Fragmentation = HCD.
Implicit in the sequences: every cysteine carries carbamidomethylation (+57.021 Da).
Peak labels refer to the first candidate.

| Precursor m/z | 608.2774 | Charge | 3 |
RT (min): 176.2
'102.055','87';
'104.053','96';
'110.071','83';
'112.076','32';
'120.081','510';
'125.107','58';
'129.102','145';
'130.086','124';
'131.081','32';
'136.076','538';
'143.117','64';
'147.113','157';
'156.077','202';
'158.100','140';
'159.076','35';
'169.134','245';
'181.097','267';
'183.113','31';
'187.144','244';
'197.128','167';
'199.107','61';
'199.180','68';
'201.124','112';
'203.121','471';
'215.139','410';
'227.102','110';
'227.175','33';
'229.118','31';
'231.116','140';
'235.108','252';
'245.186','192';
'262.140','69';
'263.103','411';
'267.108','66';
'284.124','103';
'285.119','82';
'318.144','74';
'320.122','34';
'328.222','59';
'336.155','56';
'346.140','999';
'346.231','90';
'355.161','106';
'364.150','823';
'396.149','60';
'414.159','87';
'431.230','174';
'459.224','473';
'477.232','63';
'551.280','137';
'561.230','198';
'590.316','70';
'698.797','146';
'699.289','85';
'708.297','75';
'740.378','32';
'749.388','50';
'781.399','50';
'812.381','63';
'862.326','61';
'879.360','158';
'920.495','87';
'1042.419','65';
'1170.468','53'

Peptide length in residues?
Its length is 16 residues.

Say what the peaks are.
Imm-E at 102.06, Imm-M at 104.05, Imm-H at 110.07, Imm-F at 120.08, Imm-Y at 136.08, y1 at 156.08, a2 at 203.12, b2 at 231.12, y2-H2O at 267.11, int. PEG at 284.12, y2 at 285.12, int. PEGA at 355.16, y3-H2O at 396.15, y3 at 414.16, int. PVPEGA at 551.28, y4 at 561.23, y12^2 at 698.80, y5 at 708.30, b8 at 781.40, y7-NH3 at 862.33, y7 at 879.36, y8 at 1042.42, y10 at 1170.47

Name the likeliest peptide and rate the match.
* MVPVPEGAYGNFFEEH | firm

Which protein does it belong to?
Villin-like protein (VILL, O15195), residues 24 to 39.

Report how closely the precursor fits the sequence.
The error is +3.9 ppm, given a calculated m/z of 608.2750.

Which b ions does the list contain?
b2 and b8.